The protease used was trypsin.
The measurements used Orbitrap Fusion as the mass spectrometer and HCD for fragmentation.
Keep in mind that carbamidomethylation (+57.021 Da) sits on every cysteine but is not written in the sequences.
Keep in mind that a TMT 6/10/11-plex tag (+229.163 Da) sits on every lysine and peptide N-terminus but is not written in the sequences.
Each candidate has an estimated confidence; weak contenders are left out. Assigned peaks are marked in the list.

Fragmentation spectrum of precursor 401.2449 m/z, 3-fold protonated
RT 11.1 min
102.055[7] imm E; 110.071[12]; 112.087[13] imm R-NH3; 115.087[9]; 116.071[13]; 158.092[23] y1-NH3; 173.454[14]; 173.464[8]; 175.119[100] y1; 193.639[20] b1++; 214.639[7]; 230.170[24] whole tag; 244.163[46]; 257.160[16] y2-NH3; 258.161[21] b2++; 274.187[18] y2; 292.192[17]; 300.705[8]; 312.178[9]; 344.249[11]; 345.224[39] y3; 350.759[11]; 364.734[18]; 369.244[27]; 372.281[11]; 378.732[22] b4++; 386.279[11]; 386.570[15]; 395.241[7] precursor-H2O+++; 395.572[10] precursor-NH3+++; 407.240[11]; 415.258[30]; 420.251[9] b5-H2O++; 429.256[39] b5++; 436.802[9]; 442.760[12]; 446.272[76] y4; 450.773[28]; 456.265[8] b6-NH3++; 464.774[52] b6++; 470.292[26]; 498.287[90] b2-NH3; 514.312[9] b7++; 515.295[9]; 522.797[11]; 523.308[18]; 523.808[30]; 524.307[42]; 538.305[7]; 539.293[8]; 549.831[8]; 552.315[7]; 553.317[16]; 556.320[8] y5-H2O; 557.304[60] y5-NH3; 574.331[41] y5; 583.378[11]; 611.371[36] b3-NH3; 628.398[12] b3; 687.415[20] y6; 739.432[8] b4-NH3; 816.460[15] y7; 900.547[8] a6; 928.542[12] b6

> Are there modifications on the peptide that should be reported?
Negative.

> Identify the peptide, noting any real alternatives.
1) REIQTAVR - very high

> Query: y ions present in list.
y1, y2, y3, y4, y5, y6 and y7.

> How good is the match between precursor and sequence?
The error is -1.1 ppm, given a calculated m/z of 401.2453.

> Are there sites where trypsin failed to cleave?
1 altogether: after R1.